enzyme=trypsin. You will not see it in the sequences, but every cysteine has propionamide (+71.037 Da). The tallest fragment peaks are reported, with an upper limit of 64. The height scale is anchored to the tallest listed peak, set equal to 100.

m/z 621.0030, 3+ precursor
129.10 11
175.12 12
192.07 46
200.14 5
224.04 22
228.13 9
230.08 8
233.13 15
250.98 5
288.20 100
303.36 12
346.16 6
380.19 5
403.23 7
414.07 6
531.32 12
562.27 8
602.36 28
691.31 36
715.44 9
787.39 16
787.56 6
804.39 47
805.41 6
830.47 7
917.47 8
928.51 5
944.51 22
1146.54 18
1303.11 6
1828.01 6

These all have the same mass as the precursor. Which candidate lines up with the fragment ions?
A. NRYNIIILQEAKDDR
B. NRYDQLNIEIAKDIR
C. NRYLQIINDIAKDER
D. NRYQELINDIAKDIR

D = NRYQELINDIAKDIR. The number of matched b and y ions is 1 for A, 8 for B, 1 for C and 15 for D.

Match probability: 99%
Ions assigned: y1 at 175.12 | int. AK at 200.14 | int. IN at 228.13 | int. ND at 230.08 | y2 at 288.20 | b5(2+) at 346.16 | y3 at 403.23 | y4 at 531.32 | b4 at 562.27 | y5 at 602.36 | b5 at 691.31 | y6 at 715.44 | b13(2+) at 787.39 | b6 at 804.39 | y7 at 830.47 | b7 at 917.47 | y8 at 944.51 | b9 at 1146.54